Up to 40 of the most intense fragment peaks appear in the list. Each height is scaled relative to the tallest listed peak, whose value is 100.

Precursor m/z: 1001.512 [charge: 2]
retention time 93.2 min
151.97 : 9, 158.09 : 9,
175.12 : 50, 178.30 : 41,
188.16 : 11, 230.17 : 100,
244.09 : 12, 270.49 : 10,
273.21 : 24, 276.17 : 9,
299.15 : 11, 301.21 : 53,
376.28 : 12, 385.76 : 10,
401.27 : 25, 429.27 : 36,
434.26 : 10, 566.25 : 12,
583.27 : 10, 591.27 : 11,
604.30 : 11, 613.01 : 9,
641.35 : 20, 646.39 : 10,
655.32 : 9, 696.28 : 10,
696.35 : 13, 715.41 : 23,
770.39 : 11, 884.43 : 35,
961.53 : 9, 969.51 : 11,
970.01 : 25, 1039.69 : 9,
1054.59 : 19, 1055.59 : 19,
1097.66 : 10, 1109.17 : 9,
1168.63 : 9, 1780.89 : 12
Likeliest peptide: [TMT6plex]-AQM[Oxidation]EENPLEENILAR
Confidence: highly likely
Other candidates: none close
Mods: a TMT 6/10/11-plex tag on the N-terminus and oxidation on M3 | Calculated monoisotopic mass: 2001.0040 Da | Explained intensity: 63% | Species: Mus musculus | Residues the ladder does not order: M3-E5, P7-E9, E10-A14
Explained peaks: y1 (175.12), y6 (715.41), y9 (1054.59), y10 (1168.63), b1 (301.21), b2 (429.27), y1-NH3 (158.09), b4-CH4SO (641.35), b5-CH4SO (770.39), b6-CH4SO (884.43), a1 (273.21), a2 (401.27), parent-CH4SO++ (969.51), int PLEEN (583.27), int PLEENI (696.35), intact tag (230.17), y9 iso1 (1055.59)

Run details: Sample origin: Mus musculus. Experimental condition: material: spinal cord, Triton X-100 insoluble fraction; extract: 0.5% Triton X-100 insoluble fraction. The protease here was trypsin. Mass spectrometer used: Orbitrap Fusion Lumos.